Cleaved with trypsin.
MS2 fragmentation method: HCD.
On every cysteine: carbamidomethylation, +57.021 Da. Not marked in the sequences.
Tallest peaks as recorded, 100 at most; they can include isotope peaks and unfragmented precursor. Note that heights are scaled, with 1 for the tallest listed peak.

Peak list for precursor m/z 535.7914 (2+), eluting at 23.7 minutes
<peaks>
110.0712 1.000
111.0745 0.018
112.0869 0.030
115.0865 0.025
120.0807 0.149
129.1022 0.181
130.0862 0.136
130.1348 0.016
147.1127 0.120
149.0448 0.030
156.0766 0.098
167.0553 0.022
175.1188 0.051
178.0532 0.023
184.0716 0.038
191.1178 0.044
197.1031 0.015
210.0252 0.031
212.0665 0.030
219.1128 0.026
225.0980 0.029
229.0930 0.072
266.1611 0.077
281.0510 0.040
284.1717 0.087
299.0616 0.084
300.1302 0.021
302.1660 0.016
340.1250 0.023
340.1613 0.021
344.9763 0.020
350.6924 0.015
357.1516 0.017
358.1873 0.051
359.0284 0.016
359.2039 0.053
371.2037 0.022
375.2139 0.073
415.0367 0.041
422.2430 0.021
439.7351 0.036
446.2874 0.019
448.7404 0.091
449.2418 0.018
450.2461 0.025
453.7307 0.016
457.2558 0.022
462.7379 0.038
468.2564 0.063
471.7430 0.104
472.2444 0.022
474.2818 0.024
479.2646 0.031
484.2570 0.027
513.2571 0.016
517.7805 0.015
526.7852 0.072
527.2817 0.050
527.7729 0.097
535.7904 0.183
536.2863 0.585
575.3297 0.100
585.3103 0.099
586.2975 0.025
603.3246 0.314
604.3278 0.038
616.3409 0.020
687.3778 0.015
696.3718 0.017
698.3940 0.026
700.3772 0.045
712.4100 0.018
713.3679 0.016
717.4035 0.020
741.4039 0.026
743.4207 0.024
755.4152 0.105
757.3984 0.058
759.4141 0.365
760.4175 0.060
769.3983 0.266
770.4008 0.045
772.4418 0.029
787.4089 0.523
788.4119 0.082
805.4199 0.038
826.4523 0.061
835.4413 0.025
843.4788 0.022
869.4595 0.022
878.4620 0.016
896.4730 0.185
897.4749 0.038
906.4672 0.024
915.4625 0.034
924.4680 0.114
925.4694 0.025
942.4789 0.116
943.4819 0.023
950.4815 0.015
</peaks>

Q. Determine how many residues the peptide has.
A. 9 amino acid residues.

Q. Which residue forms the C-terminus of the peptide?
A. The residue is lysine (K).

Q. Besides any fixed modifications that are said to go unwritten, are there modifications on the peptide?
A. No, nothing to report.

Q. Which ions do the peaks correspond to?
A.
m/z 147.1127: y1
m/z 284.1717: y2
m/z 371.2037: y3
m/z 468.2564: y4
m/z 696.3718: y6
m/z 219.1128: b2
m/z 375.2139: b3
m/z 474.2818: b4
m/z 603.3246: b5
m/z 302.1660: b5++
m/z 700.3772: b6
m/z 350.6924: b6++
m/z 787.4089: b7
m/z 924.4680: b8
m/z 462.7379: b8++
m/z 129.1022: y1-H2O
m/z 130.0862: y1-NH3
m/z 266.1611: y2-H2O
m/z 450.2461: y4-H2O
m/z 835.4413: y7-NH3
m/z 358.1873: b3-NH3
m/z 457.2558: b4-NH3
m/z 585.3103: b5-H2O
m/z 586.2975: b5-NH3
m/z 769.3983: b7-H2O
m/z 453.7307: b8-H2O++
m/z 191.1178: a2
m/z 446.2874: a4
m/z 575.3297: a5
m/z 759.4141: a7
m/z 896.4730: a8
m/z 526.7852: precursor-H2O++
m/z 535.7904: precursor++
m/z 197.1031: internal SH-CO
m/z 225.0980: internal SH
m/z 110.0712: immonium H
m/z 112.0869: immonium R-NH3
m/z 120.0807: immonium F
m/z 111.0745: immonium H M+1
m/z 527.2817: precursor-H2O++ M+1
m/z 604.3278: b5 M+1
m/z 760.4175: a7 M+1
m/z 770.4008: b7-H2O M+1
m/z 788.4119: b7 M+1
m/z 897.4749: a8 M+1
m/z 925.4694: b8 M+1

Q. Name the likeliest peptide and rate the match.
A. FARVEPSHK
Posterior probability: 99%

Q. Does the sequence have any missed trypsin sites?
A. 1 (after R3).